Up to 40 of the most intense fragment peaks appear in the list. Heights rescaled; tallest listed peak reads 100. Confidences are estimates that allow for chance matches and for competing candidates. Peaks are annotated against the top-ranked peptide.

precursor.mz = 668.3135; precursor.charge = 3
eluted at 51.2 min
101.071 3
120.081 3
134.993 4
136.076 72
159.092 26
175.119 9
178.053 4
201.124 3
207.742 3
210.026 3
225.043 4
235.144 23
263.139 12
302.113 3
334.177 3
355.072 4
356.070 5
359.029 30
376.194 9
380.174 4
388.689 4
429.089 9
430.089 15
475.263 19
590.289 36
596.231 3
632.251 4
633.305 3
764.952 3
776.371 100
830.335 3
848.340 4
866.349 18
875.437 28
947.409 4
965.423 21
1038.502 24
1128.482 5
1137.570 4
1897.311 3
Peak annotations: 175.119 [y(1) +R], 376.194 [y(3) +NS], 475.263 [y(4) +V], 590.289 [y(5) +D], 776.371 [y(6) +W], 388.689 [y(6)++], 875.437 [y(7) +V], 1038.502 [y(8) +Y], 1137.570 [y(9) +V], 263.139 [b(2) +VY], 334.177 [b(3) +A], 866.349 [b(9)], 965.423 [b(10) +V], 1128.482 [b(11) +Y], 380.174 [y(6)-NH3++], 848.340 [b(9)-H2O], 947.409 [b(10)-H2O], 235.144 [a(2)], 302.113 [int WD], 136.076 [imm(Y)], 159.092 [imm(W)]
Proposed sequence: VYASSGDGEVYVWDVNSR (secure, 99%)
Theoretical neutral mass: 2001.9068 Da | Protein: U3 small nucleolar RNA-associated protein 18 homolog (UTP18, Q9Y5J1) | Location: 397-414 | Taxon: Homo sapiens

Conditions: This one is from Homo sapiens. Experimental condition: strain: U2OS; material: cells; method: Q Exactive HF; fraction: F2. Digestion was done with trypsin. Which fragmentation method? HCD.